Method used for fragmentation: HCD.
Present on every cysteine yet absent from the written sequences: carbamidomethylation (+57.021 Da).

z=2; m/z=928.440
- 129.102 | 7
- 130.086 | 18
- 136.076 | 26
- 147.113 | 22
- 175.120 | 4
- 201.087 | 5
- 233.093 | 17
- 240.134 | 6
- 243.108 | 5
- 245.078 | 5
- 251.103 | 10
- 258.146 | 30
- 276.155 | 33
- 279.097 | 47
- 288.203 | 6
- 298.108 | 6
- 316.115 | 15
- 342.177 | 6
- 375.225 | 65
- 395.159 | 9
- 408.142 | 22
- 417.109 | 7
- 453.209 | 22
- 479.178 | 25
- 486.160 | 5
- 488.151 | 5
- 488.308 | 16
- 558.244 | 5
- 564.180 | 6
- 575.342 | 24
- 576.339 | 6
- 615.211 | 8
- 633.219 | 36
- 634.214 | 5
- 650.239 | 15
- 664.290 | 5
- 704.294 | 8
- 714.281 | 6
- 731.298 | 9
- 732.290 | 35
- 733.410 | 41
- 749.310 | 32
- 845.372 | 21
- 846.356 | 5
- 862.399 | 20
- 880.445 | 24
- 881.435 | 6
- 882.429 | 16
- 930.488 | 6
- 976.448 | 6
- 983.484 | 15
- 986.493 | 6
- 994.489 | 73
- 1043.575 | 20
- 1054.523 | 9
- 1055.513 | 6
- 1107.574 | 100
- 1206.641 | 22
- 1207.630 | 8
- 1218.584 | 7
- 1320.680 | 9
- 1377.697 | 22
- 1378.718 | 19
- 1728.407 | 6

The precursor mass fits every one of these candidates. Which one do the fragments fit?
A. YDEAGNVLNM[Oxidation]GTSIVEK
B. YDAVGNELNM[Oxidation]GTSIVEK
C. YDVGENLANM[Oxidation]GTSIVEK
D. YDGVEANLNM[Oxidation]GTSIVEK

Final answer: A, YDEAGNVLNM[Oxidation]GTSIVEK.

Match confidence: 0.99
Annotation:
129.102 → y1-H2O+
130.086 → y1-NH3+
136.076 → imm Y
147.113 → y1+
201.087 → internal EA
243.108 → internal AGN
245.078 → internal DE
251.103 → a2+
258.146 → y2-H2O+
276.155 → y2+
279.097 → b2+
316.115 → internal DEA
342.177 → internal AGNV
375.225 → y3+
408.142 → b3+
479.178 → b4+
488.308 → y4+
575.342 → y5+
633.219 → b6-NH3+
650.239 → b6+
731.298 → b7-H2O+
732.290 → b7-NH3+
733.410 → y7+
749.310 → b7+
845.372 → b8-NH3+
862.399 → b8+
880.445 → y8+
930.488 → y9-CH4SO+
976.448 → b9+
994.489 → y9+
1043.575 → y10-CH4SO+
1107.574 → y10+
1206.641 → y11+
1320.680 → y12+
1377.697 → y13+